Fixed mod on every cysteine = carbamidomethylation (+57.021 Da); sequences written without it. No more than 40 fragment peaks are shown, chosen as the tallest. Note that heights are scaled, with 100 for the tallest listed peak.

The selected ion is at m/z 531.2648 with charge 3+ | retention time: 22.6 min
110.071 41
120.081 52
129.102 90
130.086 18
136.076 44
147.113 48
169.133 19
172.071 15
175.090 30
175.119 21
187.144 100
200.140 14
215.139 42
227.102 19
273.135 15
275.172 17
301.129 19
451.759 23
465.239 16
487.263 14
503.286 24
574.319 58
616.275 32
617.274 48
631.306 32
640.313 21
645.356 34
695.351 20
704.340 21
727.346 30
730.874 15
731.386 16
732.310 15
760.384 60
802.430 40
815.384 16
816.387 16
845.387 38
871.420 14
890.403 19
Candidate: MAKPEFQDAAEQVK
Confidence: 99%
Formula: C69H110N18O23S
Theoretical neutral mass: 1590.7712 Da
Explained intensity: 42%
Neutral mass: 1590.773 Da
Annotation: {"147.113": "y1", "503.286": "y4", "574.319": "y5", "645.356": "y6", "760.384": "y7", "631.306": "y11++", "695.351": "y12++", "730.874": "y13++", "704.340": "b6", "129.102": "y1-H2O", "130.086": "y1-NH3", "871.420": "y8-NH3", "175.090": "a2", "120.081": "imm F"}

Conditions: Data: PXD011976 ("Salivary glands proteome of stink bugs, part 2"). The sample comes from Nezara viridula. Recorded for this sample: material: salivary glands; sex and stage: mature female; extract: soluble protein extract, trypsin digest. Digestion: trypsin. Acquisition instrument: Q Exactive Plus.